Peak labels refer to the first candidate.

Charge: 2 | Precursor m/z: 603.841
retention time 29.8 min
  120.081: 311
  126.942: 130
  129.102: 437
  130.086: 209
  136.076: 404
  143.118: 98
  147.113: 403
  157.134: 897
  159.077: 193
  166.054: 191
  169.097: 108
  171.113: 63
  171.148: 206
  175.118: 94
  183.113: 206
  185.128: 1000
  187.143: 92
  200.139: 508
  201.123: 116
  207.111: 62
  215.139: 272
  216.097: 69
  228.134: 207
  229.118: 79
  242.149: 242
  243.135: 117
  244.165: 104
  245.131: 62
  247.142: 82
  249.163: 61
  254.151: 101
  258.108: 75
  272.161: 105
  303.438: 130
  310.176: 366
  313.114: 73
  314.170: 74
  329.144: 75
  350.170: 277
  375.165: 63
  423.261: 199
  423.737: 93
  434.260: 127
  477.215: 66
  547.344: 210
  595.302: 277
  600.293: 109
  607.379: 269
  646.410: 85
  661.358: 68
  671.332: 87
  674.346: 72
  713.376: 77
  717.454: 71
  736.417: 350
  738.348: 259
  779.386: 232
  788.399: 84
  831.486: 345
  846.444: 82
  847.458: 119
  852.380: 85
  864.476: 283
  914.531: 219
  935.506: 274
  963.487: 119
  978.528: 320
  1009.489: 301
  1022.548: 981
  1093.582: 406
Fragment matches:
y1: 147.113
y2: 310.176
y3: 423.261
y5: 607.379
y6: 736.417
y7: 864.476
y8: 935.506
y9: 1022.548
y10: 1093.582
b2: 185.128
b3: 272.161
b6: 600.293
b7: 671.332
y1-H2O: 129.102
y1-NH3: 130.086
y7-NH3: 847.458
y7-H2O(2+): 423.737
b3-H2O: 254.151
a2: 157.134
a3: 244.165
AS internal: 159.077
QE internal: 258.108
EAL internal: 314.170
AQE internal: 329.144
Imm-Y: 136.076
ID: IASAQEALLYK
Est. probability: 0.99
Mods: none
Chemical formula: C55H91N13O17
Share of listed intensity explained: 52%
Cleavages seen: 10 of 10
Protein: A-kinase anchor protein 9 (Akap9, A0A2B4SAQ0)
Location: 1377-1387
Taxon: Stylophora pistillata
Neutral mass: 1205.667 Da

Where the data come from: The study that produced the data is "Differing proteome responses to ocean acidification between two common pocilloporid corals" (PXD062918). Sample species: Stylophora pistillata. The sample: material: whole body tissue; treatment: seawater pCO2 ~940 ppm; time: 62 days; medium: seawater at 28 C; method: Q Exactive HF, label-free. The digest was prepared with trypsin. Fragmentation: HCD.